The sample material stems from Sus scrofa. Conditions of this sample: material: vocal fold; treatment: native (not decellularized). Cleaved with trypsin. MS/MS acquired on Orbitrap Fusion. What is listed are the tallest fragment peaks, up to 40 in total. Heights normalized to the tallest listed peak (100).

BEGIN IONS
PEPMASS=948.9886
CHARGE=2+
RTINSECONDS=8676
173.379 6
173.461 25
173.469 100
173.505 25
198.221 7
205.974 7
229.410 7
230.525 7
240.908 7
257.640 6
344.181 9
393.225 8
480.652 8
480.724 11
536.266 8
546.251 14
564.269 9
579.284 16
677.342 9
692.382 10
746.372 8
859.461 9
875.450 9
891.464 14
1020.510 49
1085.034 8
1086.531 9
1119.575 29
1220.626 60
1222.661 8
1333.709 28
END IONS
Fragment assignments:
ion	m/z
y3 +FAR	393.225
y5 +AD	579.284
y6 +L	692.382
y8 +QA	891.464
y9 +E	1020.510
y10 +V	1119.575
y11 +T	1220.626
y12 +L	1333.709
b5	564.269
b6 +L	677.342
y7-NH3	746.372
b5-H2O	546.251
b8-H2O	859.461
internal TEL	344.181
Proposed sequence: GYTELLTVEQALADFAR
How sure: confident, 99%
Modifications: none
Molecular formula: C85H133N21O28
Calculated mass: 1895.9629 Da
Error: -0.1 ppm
Share of listed intensity explained: 51%
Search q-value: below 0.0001
Measured neutral mass: 1895.963 Da
Stretches of unproven order: G1-L5, Q10-A11, A13-D14, F15-R17